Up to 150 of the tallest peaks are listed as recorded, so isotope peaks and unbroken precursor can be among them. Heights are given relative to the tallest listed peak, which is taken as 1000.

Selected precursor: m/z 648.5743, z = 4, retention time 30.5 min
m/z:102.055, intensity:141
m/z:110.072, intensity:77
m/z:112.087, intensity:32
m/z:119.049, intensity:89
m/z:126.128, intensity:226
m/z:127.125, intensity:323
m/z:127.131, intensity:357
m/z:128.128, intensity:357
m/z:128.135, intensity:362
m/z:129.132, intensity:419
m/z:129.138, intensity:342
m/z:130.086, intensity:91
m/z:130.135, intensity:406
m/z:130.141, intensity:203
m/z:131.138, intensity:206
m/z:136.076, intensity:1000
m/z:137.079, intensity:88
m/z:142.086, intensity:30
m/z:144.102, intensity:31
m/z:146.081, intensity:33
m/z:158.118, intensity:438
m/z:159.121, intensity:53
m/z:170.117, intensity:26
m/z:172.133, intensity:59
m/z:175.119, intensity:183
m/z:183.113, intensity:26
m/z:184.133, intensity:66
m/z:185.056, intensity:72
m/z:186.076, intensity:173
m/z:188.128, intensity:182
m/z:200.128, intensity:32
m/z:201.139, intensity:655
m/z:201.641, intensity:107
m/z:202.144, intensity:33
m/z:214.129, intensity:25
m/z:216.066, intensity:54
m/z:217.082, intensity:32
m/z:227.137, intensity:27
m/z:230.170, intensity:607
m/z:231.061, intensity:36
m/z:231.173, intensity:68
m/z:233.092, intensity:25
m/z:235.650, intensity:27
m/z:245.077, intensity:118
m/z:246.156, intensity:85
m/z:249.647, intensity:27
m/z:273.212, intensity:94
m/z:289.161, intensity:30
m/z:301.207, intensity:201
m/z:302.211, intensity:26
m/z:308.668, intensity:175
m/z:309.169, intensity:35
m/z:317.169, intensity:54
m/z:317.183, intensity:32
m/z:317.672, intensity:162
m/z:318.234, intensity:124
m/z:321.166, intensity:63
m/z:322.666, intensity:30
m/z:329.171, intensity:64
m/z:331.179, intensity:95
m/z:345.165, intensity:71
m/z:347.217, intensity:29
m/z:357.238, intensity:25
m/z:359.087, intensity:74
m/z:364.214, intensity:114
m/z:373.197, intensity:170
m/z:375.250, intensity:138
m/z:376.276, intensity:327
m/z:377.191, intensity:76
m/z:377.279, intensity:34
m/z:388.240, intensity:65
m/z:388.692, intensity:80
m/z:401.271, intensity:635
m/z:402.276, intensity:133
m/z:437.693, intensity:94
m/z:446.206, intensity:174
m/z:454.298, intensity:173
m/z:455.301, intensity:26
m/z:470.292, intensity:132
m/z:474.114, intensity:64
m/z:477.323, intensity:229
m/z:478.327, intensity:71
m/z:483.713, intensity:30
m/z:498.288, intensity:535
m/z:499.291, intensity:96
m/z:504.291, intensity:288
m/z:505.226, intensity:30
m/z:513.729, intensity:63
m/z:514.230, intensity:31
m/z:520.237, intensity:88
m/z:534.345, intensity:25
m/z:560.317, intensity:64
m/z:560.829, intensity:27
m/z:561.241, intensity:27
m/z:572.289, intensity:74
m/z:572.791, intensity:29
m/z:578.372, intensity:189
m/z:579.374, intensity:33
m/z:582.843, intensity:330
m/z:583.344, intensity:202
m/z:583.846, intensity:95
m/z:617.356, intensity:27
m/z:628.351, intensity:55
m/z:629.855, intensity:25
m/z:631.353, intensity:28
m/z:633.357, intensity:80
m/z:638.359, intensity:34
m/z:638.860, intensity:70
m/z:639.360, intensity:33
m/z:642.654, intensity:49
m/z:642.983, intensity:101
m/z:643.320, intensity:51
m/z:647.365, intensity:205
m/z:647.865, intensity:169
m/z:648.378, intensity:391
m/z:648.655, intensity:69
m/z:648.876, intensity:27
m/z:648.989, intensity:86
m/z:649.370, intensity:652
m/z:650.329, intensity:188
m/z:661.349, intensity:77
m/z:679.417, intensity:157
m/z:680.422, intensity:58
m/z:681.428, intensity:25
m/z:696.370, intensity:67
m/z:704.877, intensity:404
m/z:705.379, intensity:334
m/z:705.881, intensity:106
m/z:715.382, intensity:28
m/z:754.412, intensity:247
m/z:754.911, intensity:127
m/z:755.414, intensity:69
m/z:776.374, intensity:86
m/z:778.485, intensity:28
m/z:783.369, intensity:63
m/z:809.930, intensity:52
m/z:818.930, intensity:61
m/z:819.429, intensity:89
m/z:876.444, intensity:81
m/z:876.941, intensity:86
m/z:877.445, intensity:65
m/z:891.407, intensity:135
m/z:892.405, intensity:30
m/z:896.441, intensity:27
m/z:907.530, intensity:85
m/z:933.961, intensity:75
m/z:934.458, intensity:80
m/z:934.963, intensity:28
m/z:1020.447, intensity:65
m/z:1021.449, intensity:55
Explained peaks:
376.276,y1+
477.323,y2+
578.372,y3+
679.417,y4+
778.485,y5+
907.530,y6+
582.843,y8++
704.877,y10++
754.412,y11++
818.930,y12++
876.444,y13++
933.961,y14++
301.207,b1+
638.359,y9-H2O++
696.370,y10-NH3++
809.930,y12-H2O++
498.288,b3-CH4SO+
661.349,b4-CH4SO+
776.374,b5-CH4SO+
891.407,b6-CH4SO+
1020.447,b7-CH4SO+
273.212,a1+
102.055,imm(E)
112.087,imm(R-NH3)
136.076,imm(Y)
230.170,cleaved tag
126.128,reporter
127.125,reporter
127.131,reporter
128.128,reporter
128.135,reporter
129.132,reporter
129.138,reporter
130.135,reporter
130.141,reporter
131.138,reporter
137.079,imm(Y) isotope
231.173,cleaved tag isotope
302.211,b1+ isotope
377.279,y1+ isotope
478.327,y2+ isotope
499.291,b3-CH4SO+ isotope
579.374,y3+ isotope
583.344,y8++ isotope
583.846,y8++ 2nd isotope
680.422,y4+ isotope
681.428,y4+ 2nd isotope
705.379,y10++ isotope
705.881,y10++ 2nd isotope
754.911,y11++ isotope
755.414,y11++ 2nd isotope
819.429,y12++ isotope
876.941,y13++ isotope
877.445,y13++ 2nd isotope
892.405,b6-CH4SO+ isotope
934.458,y14++ isotope
934.963,y14++ 2nd isotope
1021.449,b7-CH4SO+ isotope
Sequence: [TMT6plex]-AM[Oxidation]NYDDEVDETREVTTTK[TMT6plex]
Certainty: 90%
Mods: a TMT 6/10/11-plex tag on the N-terminus, oxidation on M2 and a TMT 6/10/11-plex tag on K18
Elemental formula: C102[13C]8H177N25[15N]2O42S
Calculated monoisotopic mass: 2590.2474 Da
Explained intensity: 53%
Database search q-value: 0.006
Source protein: Titin (Ttn, A2ASS6)
Position in protein: 33010-33027
Order not fixed by the main ion series: M2-Y4, D9-E10, T11-R12

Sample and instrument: Sampled organism(s): Mus musculus. The sample: strain: C57BL/6 background; material: tibialis anterior muscle; health: mixed: healthy and Duchenne muscular dystrophy models; time: 16 weeks of age; multiplexed genotypes: wild type, mdx, mdx52 (3 mice each); fraction: IEF fraction 20. Cleaved with trypsin. Fragment spectra were generated by HCD and measured on Q Exactive.